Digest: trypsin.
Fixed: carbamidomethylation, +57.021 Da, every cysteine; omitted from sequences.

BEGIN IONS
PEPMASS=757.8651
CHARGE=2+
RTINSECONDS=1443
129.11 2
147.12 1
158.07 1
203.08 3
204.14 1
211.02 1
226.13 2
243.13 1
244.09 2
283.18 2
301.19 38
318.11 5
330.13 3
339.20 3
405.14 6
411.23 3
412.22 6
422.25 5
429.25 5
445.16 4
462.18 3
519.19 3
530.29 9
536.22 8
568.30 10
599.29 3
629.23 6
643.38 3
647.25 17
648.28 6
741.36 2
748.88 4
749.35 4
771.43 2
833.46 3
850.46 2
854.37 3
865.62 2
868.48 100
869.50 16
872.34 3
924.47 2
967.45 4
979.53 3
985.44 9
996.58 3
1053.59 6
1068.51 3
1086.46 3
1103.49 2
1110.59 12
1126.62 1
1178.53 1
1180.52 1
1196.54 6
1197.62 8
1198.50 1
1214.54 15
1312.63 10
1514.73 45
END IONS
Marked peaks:
mz,ion
147.12,y1 +K
204.14,y2 +G
301.19,y3 +P
429.25,y4 +Q
530.29,y5 +T
643.38,y6 +L
771.43,y7 +Q
868.48,y8 +P
996.58,y9 +Q
1053.59,y10 +G
1110.59,y11 +G
1197.62,y12 +S
599.29,y12²⁺
1312.63,y13 +D
203.08,b2 +MA
318.11,b3 +D
405.14,b4 +S
462.18,b5 +G
519.19,b6 +G
647.25,b7 +Q
872.34,b9 +PQ
985.44,b10 +L
1086.46,b11 +T
1214.54,b12 +Q
411.23,y4-H2O
412.22,y4-NH3
850.46,y8-H2O
979.53,y9-NH3
629.23,b7-H2O
854.37,b9-H2O
967.45,b10-H2O
1068.51,b11-H2O
1196.54,b12-H2O
748.88,precursor-H2O²⁺
749.35,precursor-NH3²⁺
1514.73,precursor
339.20,internal PQL
568.30,internal PQLTQ
Top hit: MADSGGQPQLTQPGK
Certainty: 99%
Modifications: none | Theoretical neutral mass: 1513.7195 Da | Precursor mass error: -2.5 ppm | Intensity explained: 84% | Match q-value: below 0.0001 | Measured neutral mass: 1513.716 Da | Order not fixed by the main ion series: M1-A2